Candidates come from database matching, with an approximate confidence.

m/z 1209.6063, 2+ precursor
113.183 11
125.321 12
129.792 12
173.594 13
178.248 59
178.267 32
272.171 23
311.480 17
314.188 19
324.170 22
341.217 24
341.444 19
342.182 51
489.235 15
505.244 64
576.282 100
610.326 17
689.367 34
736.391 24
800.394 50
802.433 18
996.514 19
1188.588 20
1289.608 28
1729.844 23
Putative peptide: [+42.0106]-LWYAILQAQTETGTPFM[+15.9949]VYK [0.40]
Measured neutral mass: 2417.198 Da
Ions assigned: 314.188 is a2, 324.170 is b2-H2O, 342.182 is b2, 505.244 is b3, 576.282 is b4, 689.367 is b5, 800.394 is y6, 1289.608 is y11, 1729.844 is y15

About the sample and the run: Conditions of this sample: organism: Saccharomyces cerevisiae. Peptides were produced with trypsin as the protease. Fragmentation = HCD.